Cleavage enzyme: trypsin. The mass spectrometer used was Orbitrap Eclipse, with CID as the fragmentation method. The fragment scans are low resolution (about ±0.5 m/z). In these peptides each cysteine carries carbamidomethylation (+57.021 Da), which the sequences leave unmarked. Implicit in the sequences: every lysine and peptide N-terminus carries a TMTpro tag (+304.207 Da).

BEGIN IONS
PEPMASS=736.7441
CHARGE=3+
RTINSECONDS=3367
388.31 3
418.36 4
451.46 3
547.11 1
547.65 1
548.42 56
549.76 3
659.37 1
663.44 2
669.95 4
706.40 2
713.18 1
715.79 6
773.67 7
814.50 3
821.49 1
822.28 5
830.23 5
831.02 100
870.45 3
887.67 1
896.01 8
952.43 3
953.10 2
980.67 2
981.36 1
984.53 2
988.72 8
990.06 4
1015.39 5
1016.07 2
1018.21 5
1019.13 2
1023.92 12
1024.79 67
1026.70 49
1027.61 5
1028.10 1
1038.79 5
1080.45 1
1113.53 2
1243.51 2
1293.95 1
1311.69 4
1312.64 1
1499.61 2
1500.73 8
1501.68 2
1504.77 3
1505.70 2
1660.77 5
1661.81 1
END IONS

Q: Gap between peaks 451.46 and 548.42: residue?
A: Gap 96.96: proline (P), residue mass 97.05.

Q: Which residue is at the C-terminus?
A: K, that is, lysine.

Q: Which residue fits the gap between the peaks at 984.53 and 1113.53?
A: The gap is 129.00, which matches glutamate (E), residue mass 129.04.

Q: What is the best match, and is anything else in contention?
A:
1. LYCENEKDPK (confidence 99%)

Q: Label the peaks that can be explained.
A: 831.02 b8(2+); 548.42 y2; 896.01 y9(2+); 773.67 b7(2+); 1660.77 b8; 669.95 y6(2+); 418.36 b1; 814.50 y8(2+); 870.45 b4; 451.46 y1; 663.44 y3; 984.53 b5; 1113.53 b6; 1661.81 b8+i

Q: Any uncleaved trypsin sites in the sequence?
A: The chain stayed uncut after K7, which makes 1.